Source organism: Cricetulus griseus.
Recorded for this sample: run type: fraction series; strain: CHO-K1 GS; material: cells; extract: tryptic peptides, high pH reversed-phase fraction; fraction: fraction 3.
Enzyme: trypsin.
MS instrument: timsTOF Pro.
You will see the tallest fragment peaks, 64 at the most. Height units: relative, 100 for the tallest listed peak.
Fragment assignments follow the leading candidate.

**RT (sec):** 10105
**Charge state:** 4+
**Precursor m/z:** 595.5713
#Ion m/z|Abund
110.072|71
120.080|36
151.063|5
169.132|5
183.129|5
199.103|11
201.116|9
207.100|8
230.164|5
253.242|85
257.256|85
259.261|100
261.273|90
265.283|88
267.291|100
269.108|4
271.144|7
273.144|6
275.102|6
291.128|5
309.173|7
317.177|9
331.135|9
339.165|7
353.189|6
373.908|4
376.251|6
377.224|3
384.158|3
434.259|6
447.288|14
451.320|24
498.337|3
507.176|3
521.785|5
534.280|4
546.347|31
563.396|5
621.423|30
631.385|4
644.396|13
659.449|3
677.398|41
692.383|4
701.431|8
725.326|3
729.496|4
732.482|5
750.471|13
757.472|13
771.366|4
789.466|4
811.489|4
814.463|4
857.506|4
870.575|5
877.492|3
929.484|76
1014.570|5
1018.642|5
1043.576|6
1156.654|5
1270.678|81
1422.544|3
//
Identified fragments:
y1 +K[+304.2071] 451.32
y3 +GI 621.42
y4 +E 750.47
b1 +[+304.2071]-A 376.25
b2 +A 447.29
b4 +VM 677.40
b5 +H 814.46
b6 +D 929.48
b7^2+ +I 521.79
b9 +LD 1270.68
imm H 110.07
What it could be:
#1 [+304.2071]-AAVMHDILDMMPEGIK[+304.2071] (99%)
Monoisotopic mass: 2378.2657 Da; Backbone bonds with an ion: 10 of 15; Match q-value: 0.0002; Observed mass: 2378.256 Da